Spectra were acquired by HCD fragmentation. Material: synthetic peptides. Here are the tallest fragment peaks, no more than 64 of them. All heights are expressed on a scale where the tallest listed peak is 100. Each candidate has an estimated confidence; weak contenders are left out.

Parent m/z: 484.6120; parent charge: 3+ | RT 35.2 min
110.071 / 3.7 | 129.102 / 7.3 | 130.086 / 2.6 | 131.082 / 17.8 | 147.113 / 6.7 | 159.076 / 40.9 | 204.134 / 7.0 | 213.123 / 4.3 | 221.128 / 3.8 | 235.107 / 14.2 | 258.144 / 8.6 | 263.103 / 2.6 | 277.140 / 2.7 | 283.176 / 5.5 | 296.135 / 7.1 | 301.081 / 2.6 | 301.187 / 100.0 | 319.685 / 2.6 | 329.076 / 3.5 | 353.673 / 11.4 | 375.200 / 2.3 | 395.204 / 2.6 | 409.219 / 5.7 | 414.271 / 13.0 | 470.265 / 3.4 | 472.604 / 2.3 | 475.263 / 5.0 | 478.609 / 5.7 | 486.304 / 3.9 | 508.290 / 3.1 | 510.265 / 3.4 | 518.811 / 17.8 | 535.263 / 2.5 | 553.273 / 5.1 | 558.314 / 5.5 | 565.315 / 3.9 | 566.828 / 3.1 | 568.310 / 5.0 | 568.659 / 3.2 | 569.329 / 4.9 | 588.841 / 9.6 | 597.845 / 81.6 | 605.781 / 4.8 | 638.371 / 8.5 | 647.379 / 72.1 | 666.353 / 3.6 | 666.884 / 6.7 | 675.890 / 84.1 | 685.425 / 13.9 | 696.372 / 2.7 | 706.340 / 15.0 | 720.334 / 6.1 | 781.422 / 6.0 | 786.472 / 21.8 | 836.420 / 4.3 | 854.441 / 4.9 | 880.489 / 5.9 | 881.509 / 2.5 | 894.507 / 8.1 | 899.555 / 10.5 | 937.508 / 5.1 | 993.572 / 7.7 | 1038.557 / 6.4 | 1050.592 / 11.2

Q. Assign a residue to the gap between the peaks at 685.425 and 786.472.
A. gap=101.047; residue=threonine (T); residue mass=101.048

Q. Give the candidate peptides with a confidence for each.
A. TGVGTHLTSLALPGK (confidence 0.99)

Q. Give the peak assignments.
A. 110.071 (Imm-H), 129.102 (y(1)-18), 130.086 (y(1)-17), 131.082 (a(2)), 147.113 (y(1)), 159.076 (b(2)), 204.134 (y(2)), 258.144 (b(3)), 277.140 (b(6)^2+), 283.176 (y(3)-18), 296.135 (GTH internal), 301.187 (y(3)), 375.200 (b(8)-18^2+), 395.204 (VGTH internal), 409.219 (GTHL internal), 414.271 (y(4)), 475.263 (b(10)-18^2+), 478.609 (p-18^3+), 518.811 (y(10)^2+), 535.263 (b(6)-18), 553.273 (b(6)), 569.329 (y(11)^2+), 588.841 (y(12)-18^2+), 597.845 (y(12)^2+), 638.371 (y(13)-18^2+), 647.379 (y(13)^2+), 666.353 (b(7)), 666.884 (y(14)-18^2+), 675.890 (y(14)^2+), 685.425 (y(7)), 786.472 (y(8)), 836.420 (b(9)-18), 854.441 (b(9)), 899.555 (y(9)), 1038.557 (b(11))